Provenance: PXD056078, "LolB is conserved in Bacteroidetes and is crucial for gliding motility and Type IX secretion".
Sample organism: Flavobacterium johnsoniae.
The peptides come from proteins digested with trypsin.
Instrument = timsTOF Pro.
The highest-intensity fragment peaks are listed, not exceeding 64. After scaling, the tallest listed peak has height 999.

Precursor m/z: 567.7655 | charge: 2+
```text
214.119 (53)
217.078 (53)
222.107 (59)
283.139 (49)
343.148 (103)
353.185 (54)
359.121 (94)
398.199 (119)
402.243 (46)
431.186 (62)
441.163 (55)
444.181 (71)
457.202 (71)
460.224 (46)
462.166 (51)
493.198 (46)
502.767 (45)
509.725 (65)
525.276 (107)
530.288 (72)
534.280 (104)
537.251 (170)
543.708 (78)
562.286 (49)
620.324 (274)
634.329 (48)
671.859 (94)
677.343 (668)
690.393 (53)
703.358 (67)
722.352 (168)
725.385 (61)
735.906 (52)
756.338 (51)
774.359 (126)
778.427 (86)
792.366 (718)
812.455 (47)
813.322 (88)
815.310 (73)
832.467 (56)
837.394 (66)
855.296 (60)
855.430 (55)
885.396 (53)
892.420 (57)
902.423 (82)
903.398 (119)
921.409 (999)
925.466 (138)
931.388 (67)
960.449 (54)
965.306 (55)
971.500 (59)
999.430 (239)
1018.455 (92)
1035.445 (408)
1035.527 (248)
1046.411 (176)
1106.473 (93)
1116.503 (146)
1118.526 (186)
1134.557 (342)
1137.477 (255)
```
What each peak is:
- y3 +NLR, 402.24
- y5 +SM, 620.32
- y6 +G, 677.34
- y7 +D, 792.37
- y8 +E, 921.41
- y9 +N, 1035.45
- b2 +VN, 214.12
- y7-H2O, 774.36
- y8-H2O, 903.40
- y9-NH3^2+, 509.73
- b4-NH3, 441.16
- internal NED, 359.12
Ranked matches:
1. VNEDGSMNLR [0.99]
Modifications: none
Chemical formula: C44H75N15O18S
Theoretical neutral mass: 1133.5135 Da
Intensity explained: 43%
Cleavages seen: 6 of 9
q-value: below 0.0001
Observed mass: 1133.516 Da
Stretches of unproven order: S6-M7, N8-R10